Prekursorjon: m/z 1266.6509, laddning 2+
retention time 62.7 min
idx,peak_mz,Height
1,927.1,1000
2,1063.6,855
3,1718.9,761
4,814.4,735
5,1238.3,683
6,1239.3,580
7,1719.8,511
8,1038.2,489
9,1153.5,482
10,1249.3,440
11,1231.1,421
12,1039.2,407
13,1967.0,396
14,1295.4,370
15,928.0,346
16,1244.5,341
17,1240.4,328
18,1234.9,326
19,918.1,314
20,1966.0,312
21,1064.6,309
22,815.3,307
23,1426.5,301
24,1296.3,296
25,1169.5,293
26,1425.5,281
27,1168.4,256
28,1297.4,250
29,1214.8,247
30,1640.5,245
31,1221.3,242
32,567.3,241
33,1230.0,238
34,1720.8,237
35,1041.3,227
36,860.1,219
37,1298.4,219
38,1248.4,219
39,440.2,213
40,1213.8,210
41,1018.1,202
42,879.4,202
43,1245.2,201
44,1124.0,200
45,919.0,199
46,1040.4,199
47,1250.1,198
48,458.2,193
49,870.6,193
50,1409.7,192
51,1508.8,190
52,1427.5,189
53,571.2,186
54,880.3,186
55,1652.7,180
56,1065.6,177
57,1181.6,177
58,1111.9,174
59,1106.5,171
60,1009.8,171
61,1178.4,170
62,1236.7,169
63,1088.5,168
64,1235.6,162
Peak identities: 567.3 = y5 | 1063.6 = y9 | 1178.4 = y10 +D | 1508.8 = y13 +SNE | 1718.9 = y15 +PL | 860.1 = y15^2+ | 1038.2 = y18^2+ +LNE | 1153.5 = y20^2+ +TE | 458.2 = b4 | 571.2 = b5 +L | 814.4 = b7 +NE | 870.6 = b15^2+ | 927.1 = b16^2+ +L | 1966.0 = b17 +L | 440.2 = b4-H2O | 815.3 = b7 iso1 | 1064.6 = y9 iso1 | 1719.8 = y15 iso1 | 1967.0 = b17 iso1
Plausible peptides:
1) (cam)-AVTELNEPLSNEDRNLLSVAYK: 45%
2) AVTE(cam)LNEPLSNEDRNLLSVAYK: 15%
3) other: 40%
Localization is not certain.

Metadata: Proteins were cut into peptides with trypsin. Spectra were acquired by CID fragmentation. The fragment scans are low resolution (about ±0.5 m/z).